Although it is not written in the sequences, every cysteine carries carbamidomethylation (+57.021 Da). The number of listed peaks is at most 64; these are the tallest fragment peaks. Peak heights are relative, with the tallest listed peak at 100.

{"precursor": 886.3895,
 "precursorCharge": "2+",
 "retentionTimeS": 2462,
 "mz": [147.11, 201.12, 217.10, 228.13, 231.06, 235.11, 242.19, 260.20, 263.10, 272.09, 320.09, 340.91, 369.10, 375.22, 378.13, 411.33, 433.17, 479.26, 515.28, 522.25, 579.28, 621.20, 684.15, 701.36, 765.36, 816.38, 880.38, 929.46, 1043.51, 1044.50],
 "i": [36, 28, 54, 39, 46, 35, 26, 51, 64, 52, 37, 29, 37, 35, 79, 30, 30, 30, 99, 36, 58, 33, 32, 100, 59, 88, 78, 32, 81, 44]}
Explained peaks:
147.11 y1
260.20 y2
375.22 y3
522.25 y4
579.28 y5
765.36 y6
880.38 y7
263.10 b2
378.13 b3
242.19 y2-H2O
515.28 y5-CH4SO
701.36 y6-CH4SO
816.38 y7-CH4SO
929.46 y8-CH4SO
1043.51 y9-CH4SO
235.11 a2
320.09 int. GM[Oxidation]D
433.17 int. GM[Oxidation]DL
Putative peptide: FDDSSLNIDWGM[Oxidation]DLK
Est. probability: 99%
Calculated mass: 1770.7771 Da; Precursor error: -7.1 ppm; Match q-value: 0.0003; Taxon: Flavobacterium johnsoniae; Order not fixed by the main ion series: F1-D2, S4-I8

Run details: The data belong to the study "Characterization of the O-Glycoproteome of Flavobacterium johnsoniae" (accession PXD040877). The sample derives from Flavobacterium johnsoniae UW101. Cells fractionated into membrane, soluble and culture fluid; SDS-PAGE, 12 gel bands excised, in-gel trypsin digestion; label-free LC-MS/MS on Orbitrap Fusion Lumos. Conditions of this sample: strain: UW101; material: soluble fraction; extract: SDS-PAGE gel bands, trypsin digest. The proteins were cleaved with trypsin. These spectra were measured on Orbitrap Fusion Lumos.